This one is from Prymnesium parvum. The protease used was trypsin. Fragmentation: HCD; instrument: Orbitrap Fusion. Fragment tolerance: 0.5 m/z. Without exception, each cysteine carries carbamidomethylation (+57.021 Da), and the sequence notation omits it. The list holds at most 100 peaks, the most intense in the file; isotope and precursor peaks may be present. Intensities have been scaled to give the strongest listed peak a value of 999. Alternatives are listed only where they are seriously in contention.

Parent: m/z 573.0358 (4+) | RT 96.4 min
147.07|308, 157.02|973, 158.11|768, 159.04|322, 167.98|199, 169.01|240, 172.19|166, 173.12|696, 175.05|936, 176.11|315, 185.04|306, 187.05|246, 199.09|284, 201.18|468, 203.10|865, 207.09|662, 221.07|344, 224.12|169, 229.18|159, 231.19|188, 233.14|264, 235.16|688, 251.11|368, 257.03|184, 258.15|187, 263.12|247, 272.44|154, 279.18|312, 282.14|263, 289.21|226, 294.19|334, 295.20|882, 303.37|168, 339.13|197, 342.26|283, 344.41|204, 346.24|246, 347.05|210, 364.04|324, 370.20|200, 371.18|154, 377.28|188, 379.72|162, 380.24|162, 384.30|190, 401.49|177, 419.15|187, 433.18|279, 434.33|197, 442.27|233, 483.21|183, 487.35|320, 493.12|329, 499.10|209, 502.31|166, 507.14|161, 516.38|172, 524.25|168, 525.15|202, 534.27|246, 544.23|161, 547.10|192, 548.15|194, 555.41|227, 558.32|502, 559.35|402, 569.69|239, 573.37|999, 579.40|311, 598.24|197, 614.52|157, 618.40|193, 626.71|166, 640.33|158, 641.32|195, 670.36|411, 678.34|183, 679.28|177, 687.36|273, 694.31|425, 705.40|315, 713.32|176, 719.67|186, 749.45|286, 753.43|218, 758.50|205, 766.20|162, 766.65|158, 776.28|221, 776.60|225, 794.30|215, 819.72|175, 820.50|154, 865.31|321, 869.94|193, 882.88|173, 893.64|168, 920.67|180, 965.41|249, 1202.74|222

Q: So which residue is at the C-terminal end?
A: K (lysine).

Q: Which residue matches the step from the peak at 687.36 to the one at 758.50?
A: Subtraction gives 71.14, which matches the residue mass of alanine (A) (71.04).

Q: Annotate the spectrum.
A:
y1: 147.07
a2: 175.05
b2-H2O: 185.04
b2: 203.10
y2: 303.37
y6²⁺: 344.41
b4-H2O: 433.18
y4: 487.35
b5-H2O: 534.27
b10²⁺: 544.23
y5 or y10²⁺: 558.32
y12²⁺: 670.36
y6: 687.36
y7: 758.50
b14²⁺: 766.65
y11: 1202.74

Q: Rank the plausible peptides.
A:
- SDFTTVGELHSIEDAEAALRK (0.99)

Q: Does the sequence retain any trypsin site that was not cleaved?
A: Cleavage was missed after R20, for a total of 1.

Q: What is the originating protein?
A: Calmodulin (AB1Y20_018099, A0AB34JND5), residues 280 to 300.

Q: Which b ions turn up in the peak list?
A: b2, b10 and b14.